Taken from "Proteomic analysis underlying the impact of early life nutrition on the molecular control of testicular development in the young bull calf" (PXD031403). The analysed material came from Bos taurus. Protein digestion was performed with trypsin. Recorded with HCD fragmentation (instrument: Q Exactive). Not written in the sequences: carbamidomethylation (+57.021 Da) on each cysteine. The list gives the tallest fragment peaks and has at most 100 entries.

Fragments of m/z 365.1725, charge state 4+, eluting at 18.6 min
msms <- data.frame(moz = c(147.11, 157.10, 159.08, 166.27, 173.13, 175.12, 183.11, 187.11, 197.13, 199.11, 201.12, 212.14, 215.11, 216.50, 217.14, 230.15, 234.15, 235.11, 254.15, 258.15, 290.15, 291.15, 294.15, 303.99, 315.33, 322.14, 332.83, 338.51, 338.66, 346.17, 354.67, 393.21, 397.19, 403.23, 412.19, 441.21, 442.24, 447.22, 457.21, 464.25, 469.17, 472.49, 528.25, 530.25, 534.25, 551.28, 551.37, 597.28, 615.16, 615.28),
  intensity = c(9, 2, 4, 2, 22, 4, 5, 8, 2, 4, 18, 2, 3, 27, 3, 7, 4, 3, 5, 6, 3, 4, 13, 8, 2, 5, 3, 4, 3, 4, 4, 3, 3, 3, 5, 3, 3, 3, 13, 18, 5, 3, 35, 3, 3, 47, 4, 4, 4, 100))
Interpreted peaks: 147.11 y1 +K, 234.15 y2 +S, 442.24 y4 +AH, 290.15 y5^2 +H, 354.67 y6^2 +E, 412.19 y7^2 +D, 199.11 b2 +TP, 346.17 b3 +F, 447.22 b4 +T, 534.25 b5 +S
Peptide call: TPFTSTDEHAHSK
Assignment confidence: fairly confident, 90%
Molecular formula: C62H92N18O23
Calculated mass: 1456.6583 Da
Precursor error: +1.8 ppm
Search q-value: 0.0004
Species: Bos taurus